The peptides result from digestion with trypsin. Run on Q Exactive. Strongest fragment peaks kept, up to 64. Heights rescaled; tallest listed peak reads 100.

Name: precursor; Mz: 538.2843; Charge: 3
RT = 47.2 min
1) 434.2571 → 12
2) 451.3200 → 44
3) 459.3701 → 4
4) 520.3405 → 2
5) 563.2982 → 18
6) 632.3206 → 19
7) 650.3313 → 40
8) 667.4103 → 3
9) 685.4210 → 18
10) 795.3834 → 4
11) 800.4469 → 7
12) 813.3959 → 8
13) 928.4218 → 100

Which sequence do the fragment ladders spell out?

The uncharged mass of the precursor at m/z 538.2843 (3+) is 1611.831 Da.

y-ion series, C-terminus onward, starting at 19.018 (water plus a proton):
y1 451.3200: +432.3022 = K(+304.21)
y3 685.4210: +234.1010 = a mass that would fit A + Y, or F + S, or H + P
y4 800.4469: +115.0259 = D
From: last y ion; to: whole peptide (MH+); difference: 812.39 = an open gap

The b ions, taken from the N-terminus, build up from a proton (1.007):
b1 434.2571: +433.2498 = E with the terminal +304.21
b2 563.2982: +129.0411 = E
b3 650.3313: +87.0331 = S
b4 813.3959: +163.0646 = Y
b5 928.4218: +115.0259 = D
Difference between MH+ less water and the last b ion: 666.41 = an open gap

Partial sequence: [TMTpro]-EESYD[234.1010 Da]K[TMTpro].

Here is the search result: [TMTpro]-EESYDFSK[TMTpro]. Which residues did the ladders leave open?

- FS: calculated 234.100, observed 234.1010
Whole peptide: calculated 1611.828 Da, measured 1611.831.

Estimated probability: 0.99
Ion assignments:
  434.2571 b1
  451.3200 y1
  520.3405 y2-H2O
  563.2982 b2
  632.3206 b3-H2O
  650.3313 b3
  667.4103 y3-H2O
  685.4210 y3
  795.3834 b4-H2O
  800.4469 y4
  813.3959 b4
  928.4218 b5